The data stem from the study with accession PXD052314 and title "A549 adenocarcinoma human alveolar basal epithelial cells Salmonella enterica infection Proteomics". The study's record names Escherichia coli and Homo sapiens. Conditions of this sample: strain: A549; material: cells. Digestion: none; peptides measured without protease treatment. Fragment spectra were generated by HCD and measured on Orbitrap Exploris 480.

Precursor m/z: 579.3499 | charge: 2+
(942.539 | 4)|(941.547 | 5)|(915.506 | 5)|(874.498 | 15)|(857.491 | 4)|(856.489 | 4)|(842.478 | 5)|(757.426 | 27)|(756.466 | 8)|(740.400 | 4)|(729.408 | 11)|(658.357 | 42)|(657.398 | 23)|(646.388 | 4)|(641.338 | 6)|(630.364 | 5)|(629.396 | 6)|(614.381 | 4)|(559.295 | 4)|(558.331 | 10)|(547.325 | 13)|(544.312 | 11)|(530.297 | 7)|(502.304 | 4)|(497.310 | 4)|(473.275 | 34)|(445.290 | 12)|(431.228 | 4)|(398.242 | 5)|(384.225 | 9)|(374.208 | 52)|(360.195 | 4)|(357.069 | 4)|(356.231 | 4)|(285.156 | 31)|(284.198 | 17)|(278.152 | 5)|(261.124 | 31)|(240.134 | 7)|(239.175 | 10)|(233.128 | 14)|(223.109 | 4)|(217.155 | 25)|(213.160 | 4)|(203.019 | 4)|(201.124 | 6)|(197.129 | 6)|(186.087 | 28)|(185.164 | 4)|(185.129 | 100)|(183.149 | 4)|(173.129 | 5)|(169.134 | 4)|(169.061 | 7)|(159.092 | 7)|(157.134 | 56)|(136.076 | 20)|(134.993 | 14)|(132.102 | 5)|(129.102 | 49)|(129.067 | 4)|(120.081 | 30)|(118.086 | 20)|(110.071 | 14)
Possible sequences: {"ALVPYLVGQVV": "secure"}
Elemental formula: C56H92N12O14; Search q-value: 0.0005; Measured neutral mass: 1156.685 Da; Residues whose order the peaks leave open: A1-L2, P4-Y5, G8-Q9
Assigned peaks: y1 = 118.086; imm(Y) = 136.076; a2 = 157.134; b2 = 185.129; y2 = 217.155; b3 = 284.198; int VGQ = 285.156; int PYL = 374.208; y4-H2O = 384.225; int LVGQ = 398.242; int LVPY = 473.275; int PYLVG = 530.297; b5 = 544.312; y6 = 614.381; b6 = 657.398; int PYLVGQ = 658.357; b7 = 756.466; y8 = 874.498; b9 = 941.547